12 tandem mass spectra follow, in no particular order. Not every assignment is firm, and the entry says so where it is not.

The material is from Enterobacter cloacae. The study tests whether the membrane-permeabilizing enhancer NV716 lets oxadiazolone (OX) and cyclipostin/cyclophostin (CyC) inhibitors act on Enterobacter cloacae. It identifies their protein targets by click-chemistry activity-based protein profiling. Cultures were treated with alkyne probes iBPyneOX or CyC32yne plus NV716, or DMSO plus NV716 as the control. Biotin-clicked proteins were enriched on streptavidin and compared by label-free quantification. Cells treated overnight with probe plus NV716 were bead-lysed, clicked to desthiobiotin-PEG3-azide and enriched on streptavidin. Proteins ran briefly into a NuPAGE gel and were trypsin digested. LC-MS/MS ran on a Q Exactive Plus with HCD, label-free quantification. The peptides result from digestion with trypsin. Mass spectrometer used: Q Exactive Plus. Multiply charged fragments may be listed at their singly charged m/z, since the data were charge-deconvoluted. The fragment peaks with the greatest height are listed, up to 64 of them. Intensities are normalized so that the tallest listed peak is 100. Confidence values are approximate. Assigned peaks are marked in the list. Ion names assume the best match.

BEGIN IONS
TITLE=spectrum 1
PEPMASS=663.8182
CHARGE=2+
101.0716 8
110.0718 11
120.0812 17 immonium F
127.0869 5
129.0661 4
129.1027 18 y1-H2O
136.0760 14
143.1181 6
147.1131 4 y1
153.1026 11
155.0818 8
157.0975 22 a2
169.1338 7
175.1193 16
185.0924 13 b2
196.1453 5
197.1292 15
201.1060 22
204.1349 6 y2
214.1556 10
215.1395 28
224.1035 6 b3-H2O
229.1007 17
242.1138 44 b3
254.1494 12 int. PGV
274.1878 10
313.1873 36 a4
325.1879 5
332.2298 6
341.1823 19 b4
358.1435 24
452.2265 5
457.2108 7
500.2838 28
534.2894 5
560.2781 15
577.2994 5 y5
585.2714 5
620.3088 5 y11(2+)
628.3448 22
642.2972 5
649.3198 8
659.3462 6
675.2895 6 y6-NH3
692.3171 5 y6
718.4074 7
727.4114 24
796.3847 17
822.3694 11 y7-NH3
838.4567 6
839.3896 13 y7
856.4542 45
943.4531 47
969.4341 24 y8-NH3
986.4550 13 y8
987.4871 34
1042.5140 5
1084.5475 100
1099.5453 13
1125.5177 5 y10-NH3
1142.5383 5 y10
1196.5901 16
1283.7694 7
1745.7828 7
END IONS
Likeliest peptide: SPGVFFDSDK(carb)GK
Estimated confidence: very weak, 35%
Other contenders: another sequence or form [moderate, 65%]

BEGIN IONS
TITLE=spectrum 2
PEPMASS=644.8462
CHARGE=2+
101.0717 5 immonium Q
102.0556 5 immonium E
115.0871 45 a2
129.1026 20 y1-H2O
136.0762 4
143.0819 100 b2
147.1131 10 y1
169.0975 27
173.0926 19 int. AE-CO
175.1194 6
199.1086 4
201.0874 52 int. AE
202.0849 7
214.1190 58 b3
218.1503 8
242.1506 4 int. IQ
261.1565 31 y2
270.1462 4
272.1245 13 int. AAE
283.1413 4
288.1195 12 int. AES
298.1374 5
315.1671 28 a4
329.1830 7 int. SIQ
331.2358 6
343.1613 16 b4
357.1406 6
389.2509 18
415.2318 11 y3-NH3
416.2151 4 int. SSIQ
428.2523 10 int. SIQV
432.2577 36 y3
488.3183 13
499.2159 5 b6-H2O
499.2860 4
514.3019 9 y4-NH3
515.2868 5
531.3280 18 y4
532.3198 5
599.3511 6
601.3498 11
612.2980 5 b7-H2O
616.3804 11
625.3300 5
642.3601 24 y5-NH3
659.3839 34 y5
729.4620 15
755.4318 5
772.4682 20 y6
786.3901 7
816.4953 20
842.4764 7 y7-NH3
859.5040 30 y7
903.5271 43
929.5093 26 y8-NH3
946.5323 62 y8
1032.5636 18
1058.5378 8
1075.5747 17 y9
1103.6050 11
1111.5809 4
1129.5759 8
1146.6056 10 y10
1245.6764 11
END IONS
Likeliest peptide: AAAESSIQVK(carb)NK
Estimated confidence: strong, 90%
Calculated monoisotopic mass: 1287.6783 Da; Bonds covered: 10 of 11

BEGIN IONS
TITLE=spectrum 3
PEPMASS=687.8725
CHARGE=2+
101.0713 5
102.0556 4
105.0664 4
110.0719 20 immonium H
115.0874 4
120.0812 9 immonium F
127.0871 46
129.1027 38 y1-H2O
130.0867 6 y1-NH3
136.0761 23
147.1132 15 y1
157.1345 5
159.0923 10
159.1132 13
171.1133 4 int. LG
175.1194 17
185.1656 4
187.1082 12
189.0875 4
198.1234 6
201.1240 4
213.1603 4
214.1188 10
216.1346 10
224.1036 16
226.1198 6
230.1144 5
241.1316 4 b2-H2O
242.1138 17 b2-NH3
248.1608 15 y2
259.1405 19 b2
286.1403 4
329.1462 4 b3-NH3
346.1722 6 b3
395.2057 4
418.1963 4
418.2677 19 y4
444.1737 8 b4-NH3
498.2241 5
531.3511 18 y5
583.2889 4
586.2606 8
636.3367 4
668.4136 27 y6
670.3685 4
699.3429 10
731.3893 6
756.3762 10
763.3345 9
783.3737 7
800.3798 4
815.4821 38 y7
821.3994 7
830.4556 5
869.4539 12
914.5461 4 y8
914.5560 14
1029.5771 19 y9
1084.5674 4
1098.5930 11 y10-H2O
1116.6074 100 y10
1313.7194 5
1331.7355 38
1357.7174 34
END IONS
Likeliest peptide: SK(carb)SDVFHLGLTK
Estimated confidence: strong, 90%
Calculated monoisotopic mass: 1373.7303 Da; Bonds covered: 9 of 11

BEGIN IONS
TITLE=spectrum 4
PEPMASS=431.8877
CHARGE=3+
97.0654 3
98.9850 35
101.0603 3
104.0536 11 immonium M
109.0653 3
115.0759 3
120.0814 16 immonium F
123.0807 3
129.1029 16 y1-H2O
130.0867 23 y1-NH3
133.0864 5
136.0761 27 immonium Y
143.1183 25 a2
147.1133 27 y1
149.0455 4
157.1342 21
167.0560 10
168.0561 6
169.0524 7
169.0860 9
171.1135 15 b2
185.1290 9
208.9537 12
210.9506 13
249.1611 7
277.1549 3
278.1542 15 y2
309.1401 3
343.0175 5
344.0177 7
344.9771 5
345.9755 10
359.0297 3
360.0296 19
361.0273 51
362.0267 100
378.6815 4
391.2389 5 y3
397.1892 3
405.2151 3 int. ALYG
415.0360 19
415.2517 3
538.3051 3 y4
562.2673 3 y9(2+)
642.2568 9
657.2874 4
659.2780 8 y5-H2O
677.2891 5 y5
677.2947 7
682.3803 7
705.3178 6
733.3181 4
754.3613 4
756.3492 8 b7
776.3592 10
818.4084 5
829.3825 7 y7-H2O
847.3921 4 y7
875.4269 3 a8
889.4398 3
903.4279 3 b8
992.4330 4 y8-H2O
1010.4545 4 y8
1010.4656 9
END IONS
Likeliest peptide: VALYGIDFLMK with an aluminium ion in place of three protons (+23.958 Da) (unlocalised)
Estimated confidence: strong, 90%

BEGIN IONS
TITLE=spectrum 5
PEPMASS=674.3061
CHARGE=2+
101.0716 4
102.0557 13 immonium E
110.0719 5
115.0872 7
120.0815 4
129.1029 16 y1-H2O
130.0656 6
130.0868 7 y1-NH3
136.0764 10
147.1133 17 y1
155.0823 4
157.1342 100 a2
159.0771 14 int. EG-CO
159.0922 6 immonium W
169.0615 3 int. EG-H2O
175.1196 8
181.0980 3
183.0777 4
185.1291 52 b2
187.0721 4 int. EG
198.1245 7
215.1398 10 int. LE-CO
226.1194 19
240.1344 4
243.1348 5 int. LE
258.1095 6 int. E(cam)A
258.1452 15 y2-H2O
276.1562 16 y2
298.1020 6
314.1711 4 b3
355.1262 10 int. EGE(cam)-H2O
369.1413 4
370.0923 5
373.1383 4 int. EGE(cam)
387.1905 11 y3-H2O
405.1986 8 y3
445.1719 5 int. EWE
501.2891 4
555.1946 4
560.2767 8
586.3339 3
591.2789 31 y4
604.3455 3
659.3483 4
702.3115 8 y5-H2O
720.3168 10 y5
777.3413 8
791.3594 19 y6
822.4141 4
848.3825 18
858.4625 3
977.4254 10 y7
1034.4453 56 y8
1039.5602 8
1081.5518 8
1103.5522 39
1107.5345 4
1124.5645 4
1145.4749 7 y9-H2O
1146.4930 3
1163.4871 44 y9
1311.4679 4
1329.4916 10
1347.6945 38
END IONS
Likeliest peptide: ALEGE(cam)AEWEEK
Estimated confidence: moderate, 70%
Other contenders: ALEGEAE(cam)WEEK [very weak, 5%]; another sequence or form [very weak, 25%]

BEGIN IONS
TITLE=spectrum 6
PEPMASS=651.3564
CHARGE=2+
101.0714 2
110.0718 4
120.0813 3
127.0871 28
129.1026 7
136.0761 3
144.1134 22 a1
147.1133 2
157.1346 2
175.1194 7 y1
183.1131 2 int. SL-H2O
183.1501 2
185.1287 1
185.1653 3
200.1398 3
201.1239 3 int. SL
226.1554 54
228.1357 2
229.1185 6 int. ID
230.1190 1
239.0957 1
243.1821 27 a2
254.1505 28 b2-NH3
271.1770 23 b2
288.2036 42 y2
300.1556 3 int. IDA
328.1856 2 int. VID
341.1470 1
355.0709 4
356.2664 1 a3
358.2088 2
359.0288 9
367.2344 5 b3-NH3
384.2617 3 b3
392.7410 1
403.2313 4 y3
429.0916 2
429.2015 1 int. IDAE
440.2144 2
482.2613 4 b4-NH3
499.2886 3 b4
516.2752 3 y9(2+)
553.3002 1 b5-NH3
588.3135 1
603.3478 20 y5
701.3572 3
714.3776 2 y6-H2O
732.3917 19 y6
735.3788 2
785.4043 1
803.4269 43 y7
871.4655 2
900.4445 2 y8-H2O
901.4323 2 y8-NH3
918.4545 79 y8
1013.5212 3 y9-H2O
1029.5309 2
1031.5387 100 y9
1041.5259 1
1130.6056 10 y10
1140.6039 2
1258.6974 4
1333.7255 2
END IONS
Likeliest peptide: K(carb)VIDAESLDLR
Estimated confidence: strong, 90%
Calculated monoisotopic mass: 1300.6987 Da; Bonds covered: 9 of 10

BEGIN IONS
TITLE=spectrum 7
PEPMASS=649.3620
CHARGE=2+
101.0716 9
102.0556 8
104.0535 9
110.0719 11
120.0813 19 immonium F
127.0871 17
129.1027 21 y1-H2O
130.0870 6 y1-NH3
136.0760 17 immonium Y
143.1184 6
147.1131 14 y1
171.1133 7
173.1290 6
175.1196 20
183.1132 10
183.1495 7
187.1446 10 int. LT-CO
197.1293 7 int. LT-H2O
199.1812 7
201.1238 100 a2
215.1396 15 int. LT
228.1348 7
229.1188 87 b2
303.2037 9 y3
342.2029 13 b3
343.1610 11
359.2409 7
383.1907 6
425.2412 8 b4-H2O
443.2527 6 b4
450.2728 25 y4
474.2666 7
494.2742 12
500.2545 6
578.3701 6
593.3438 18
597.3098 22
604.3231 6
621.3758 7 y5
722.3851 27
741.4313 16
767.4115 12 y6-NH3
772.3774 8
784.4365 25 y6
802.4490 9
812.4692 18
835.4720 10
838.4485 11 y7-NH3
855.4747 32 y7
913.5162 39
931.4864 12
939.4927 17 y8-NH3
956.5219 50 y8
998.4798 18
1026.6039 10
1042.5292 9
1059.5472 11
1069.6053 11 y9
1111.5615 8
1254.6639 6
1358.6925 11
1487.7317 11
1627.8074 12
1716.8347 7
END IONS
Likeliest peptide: DLLTAYK(carb)FGVK
Estimated confidence: strong, 90%
Calculated monoisotopic mass: 1296.7078 Da; Bonds covered: 8 of 10

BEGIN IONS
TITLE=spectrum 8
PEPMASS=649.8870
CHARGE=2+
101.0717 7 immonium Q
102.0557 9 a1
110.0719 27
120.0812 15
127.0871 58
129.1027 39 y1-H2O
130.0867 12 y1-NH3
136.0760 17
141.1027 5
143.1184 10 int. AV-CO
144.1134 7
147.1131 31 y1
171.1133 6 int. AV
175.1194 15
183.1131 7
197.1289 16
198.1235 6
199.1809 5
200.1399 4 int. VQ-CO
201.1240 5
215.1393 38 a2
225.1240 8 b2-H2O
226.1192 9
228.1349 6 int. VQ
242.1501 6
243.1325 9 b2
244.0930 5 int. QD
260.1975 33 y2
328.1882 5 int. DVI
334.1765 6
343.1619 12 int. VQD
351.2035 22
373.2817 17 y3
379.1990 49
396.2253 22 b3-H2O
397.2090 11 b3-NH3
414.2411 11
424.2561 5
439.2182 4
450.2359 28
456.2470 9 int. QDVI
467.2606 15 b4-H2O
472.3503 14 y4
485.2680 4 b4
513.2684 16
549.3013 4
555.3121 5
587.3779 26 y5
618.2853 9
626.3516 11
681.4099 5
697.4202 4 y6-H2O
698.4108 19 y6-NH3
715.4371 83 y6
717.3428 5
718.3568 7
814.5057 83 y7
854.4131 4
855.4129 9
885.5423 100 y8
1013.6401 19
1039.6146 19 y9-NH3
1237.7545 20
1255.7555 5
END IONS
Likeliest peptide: ELK(carb)AVQDVILK
Estimated confidence: strong, 90%
Calculated monoisotopic mass: 1297.7606 Da; Bonds covered: 9 of 10

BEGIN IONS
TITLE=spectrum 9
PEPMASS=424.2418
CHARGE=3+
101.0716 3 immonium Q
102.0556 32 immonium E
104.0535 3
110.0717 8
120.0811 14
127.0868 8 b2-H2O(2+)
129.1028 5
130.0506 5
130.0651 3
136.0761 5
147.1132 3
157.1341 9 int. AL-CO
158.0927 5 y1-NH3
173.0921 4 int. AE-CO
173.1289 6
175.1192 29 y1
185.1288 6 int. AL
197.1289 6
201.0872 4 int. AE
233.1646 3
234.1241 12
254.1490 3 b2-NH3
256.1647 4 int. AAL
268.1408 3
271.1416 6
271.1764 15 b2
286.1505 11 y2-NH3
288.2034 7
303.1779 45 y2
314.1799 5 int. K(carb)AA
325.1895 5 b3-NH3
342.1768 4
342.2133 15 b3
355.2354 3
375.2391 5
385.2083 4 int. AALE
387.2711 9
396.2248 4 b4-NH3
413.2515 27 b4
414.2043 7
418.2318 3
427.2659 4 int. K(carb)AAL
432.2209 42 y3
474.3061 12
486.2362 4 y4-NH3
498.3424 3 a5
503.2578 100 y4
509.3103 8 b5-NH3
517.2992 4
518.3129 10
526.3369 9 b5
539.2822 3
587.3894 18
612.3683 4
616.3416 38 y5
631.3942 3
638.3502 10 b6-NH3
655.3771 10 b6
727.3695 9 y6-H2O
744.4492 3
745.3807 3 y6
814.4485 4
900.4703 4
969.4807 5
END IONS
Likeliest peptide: VK(carb)AALELAEQR
Estimated confidence: weak, 55%
Other contenders: (carb)-VKAALELAEQR [very weak, 35%]

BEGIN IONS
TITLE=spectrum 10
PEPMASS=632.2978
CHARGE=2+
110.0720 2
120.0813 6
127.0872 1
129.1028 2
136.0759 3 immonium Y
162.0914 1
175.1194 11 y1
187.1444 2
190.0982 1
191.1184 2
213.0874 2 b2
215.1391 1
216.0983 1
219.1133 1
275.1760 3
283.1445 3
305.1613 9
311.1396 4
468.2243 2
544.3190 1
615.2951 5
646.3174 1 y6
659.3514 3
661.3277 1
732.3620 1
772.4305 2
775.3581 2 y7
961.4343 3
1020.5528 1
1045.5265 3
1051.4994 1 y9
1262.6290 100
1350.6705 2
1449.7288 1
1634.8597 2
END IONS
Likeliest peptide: PDLYEGDGELR
Estimated confidence: moderate, 70%
Other contenders: another sequence or form [very weak, 30%]

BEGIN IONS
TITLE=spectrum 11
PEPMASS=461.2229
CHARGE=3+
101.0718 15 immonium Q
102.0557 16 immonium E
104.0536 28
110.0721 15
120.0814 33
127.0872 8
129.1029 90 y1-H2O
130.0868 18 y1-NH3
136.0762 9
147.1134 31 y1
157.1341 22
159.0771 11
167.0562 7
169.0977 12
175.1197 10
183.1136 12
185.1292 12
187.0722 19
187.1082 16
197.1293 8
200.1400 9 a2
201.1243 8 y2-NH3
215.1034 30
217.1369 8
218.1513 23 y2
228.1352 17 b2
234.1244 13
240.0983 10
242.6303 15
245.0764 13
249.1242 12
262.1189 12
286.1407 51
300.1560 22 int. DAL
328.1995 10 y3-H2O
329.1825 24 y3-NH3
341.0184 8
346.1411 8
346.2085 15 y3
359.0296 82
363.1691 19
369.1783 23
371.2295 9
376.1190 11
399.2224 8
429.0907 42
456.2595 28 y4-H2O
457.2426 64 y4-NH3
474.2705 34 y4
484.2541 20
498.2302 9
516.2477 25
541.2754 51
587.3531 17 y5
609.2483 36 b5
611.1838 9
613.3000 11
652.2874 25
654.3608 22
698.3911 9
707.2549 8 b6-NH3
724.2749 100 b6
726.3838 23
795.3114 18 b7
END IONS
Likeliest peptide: LNDLEDALQQAK + an aluminium ion in place of three protons (+23.958 Da) (site open)
Estimated confidence: strong, 90%

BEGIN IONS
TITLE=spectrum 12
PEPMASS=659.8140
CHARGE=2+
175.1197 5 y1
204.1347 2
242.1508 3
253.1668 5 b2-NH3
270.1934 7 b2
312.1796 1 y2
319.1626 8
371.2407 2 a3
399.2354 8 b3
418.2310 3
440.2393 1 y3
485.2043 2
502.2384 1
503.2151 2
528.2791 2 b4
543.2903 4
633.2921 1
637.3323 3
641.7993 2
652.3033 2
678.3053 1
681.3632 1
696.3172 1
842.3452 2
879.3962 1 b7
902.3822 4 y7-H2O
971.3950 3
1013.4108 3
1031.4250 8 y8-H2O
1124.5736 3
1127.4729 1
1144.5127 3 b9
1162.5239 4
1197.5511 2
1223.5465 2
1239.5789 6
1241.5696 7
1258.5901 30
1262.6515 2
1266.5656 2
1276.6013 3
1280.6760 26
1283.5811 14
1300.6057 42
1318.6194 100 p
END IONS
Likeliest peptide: LREEIAEQHR, carrying a calcium ion in place of two protons (+37.947 Da) at an undetermined site
Estimated confidence: weak, 40%
Other contenders: another sequence or form [weak, 60%]